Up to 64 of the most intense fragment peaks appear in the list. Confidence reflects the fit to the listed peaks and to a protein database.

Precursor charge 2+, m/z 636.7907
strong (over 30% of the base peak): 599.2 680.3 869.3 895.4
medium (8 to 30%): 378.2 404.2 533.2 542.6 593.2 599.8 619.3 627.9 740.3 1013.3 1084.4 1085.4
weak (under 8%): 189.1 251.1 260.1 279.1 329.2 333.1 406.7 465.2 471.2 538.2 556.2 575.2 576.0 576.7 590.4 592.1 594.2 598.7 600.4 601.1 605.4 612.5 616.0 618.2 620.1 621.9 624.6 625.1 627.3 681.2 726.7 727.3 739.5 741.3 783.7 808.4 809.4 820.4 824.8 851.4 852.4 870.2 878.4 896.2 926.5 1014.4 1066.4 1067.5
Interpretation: DYVSQFEGSALG
Confidence: secure, 99%
Mods: none; Chemical formula: C56H81N13O21; Share of listed intensity explained: 63%; Bond coverage: 9 of 11; From protein: Apolipoprotein A-I (APOA1, P02647); Residues: 52-63; Precursor neutral mass: 1271.567 Da
Matched peaks: 189.1 -> y2; 251.1 -> a2; 260.1 -> y3; 279.1 -> b2; 329.2 -> y4-H2O; 378.2 -> b3; 404.2 -> y5; 465.2 -> b4; 533.2 -> y6; 575.2 -> b5-H2O; 576.0 -> b5-H2O isotope; 593.2 -> b5; 594.2 -> b5 isotope; 627.9 -> prec-H2O++; 680.3 -> y7; 681.2 -> y7 isotope; 740.3 -> b6; 741.3 -> b6 isotope; 808.4 -> y8; 809.4 -> y8 isotope; 851.4 -> b7-H2O; 869.3 -> b7; 870.2 -> b7 isotope; 895.4 -> y9; 896.2 -> y9 isotope; 926.5 -> b8; 1013.3 -> b9; 1014.4 -> b9 isotope; 1066.4 -> b10-H2O; 1084.4 -> b10; 1085.4 -> b10 isotope

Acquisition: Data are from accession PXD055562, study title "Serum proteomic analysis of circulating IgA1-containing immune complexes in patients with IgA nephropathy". Species sampled: Homo sapiens. Recorded for this sample: material: blood serum; extract: monomeric IgA1 fraction. Protein cleavage by trypsin. Measured on LTQ Orbitrap Velos. Expect fragment mass errors of up to 0.5 m/z.